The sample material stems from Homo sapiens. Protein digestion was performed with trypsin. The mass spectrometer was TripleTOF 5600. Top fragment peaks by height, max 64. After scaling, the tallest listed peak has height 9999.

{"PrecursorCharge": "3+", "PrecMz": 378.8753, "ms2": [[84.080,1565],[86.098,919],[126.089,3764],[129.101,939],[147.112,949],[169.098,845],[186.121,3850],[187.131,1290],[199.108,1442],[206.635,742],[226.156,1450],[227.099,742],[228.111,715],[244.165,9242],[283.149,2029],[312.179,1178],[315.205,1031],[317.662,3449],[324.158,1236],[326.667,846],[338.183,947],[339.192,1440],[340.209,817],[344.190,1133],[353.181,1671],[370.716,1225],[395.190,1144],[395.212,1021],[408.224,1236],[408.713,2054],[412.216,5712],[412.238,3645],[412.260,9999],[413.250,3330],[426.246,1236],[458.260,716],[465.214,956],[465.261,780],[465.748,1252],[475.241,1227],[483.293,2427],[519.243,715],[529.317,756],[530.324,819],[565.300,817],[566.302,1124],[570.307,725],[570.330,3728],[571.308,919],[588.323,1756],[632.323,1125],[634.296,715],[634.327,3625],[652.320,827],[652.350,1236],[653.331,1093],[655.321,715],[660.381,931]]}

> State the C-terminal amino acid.
Lysine, symbol K.

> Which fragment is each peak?
147.112: y1
244.165: y2
315.205: y3
412.260: y4
206.635: y4++
483.293: y5
570.330: y6
370.716: y7++
227.099: b2
324.158: b3
395.190: b4
565.300: b5
283.149: b5++
652.320: b6
326.667: b6++
129.101: y1-H2O
226.156: y2-H2O
634.327: b6-H2O
317.662: b6-H2O++
353.181: b7-H2O++
199.108: a2
169.098: int(PA)
84.080: imm K-NH3
126.089: imm K(ac)-NH3

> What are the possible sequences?
PEPAK[Acetyl]SAPAPK [85%] or [Acetyl]-PEPAKSAPAPK [15%]